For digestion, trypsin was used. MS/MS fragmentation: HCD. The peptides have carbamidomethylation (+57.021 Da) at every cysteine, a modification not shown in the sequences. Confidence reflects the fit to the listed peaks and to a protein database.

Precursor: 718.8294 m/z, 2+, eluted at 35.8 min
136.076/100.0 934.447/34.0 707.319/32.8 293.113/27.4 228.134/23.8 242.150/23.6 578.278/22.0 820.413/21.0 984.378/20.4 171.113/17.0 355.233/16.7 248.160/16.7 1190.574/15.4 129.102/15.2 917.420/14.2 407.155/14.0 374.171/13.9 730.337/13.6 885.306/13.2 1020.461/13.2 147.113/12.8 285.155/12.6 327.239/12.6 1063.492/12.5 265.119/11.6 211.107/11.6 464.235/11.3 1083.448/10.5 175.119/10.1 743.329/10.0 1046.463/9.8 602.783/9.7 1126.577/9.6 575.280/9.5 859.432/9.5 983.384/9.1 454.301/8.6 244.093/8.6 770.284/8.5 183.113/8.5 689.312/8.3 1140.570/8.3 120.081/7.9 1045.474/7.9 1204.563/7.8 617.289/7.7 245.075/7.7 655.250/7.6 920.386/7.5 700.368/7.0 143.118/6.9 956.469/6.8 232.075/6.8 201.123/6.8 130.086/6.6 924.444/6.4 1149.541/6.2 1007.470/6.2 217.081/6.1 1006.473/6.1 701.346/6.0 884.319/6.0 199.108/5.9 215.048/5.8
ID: [Gln->pyro-Glu]-QVYENLENSETK (almost certain)
Modifications: cyclisation to pyroglutamate on the N-terminus; Elemental formula: C61H93N15O25; Matched intensity: 53%; Cleavages seen: 8 of 11; Observed mass: 1435.644 Da; Stretches of unproven order: Q1-V2, N5-L6, S9-E10
Annotation:
imm. Y	136.076
y_8	934.447
y_6	707.319
int. YE	293.113
int. NL	228.134
y_5	578.278
y_2	248.160
y_1-H2O	129.102
y_8-NH3	917.420
int. YEN	407.155
b_3	374.171
b_6	730.337
y_1	147.113
y_9	1063.492
int. YE-CO	265.119
b_2	211.107
y_4	464.235
y_9-NH3	1046.463
int. EN	244.093
a_2	183.113
y_6-H2O	689.312
y_9-H2O	1045.474
y_1-NH3	130.086
int. SE	217.081